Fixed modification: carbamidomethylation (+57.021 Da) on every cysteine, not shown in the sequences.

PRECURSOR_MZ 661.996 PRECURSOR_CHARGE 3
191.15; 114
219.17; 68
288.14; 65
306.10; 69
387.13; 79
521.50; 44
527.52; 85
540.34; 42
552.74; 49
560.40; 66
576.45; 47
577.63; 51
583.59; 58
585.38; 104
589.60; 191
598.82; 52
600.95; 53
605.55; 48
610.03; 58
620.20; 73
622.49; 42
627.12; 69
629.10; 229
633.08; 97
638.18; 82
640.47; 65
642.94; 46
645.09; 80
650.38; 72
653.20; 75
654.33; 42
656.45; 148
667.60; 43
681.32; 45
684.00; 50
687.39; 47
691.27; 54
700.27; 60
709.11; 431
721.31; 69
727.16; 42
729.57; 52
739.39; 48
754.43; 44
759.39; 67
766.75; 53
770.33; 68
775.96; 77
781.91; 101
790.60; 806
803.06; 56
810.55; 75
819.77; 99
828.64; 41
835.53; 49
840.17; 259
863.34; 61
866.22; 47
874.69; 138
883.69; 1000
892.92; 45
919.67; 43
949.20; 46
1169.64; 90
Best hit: SMSVYCSPAKASRAAVGNK (high)
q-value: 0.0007; Source protein: Calcium-transporting ATPase (ATP2A1, A0ABM5GSL3); Residues: 493-511; Observed mass: 1982.966 Da
Fragment annotation: 883.69: y17 2+, 790.60: y15 2+, 709.11: y14 2+, 840.17: y16 2+, 629.10: y13 2+, 589.60: y17 3+, 874.69: y17-H2O 2+, 191.15: a2, 585.38: y12 2+, 633.08: y18 3+, 1169.64: y12, 527.52: y15 3+, 387.13: b4-H2O, 306.10: b3, 219.17: b2, 288.14: b3-H2O, 949.20: y18 2+, 919.67: b18 2+

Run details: Sample origin: Pogona vitticeps. The digesting enzyme was trypsin. Instrument: Orbitrap Fusion Lumos. MS2 resolution: low (0.5 m/z tolerance).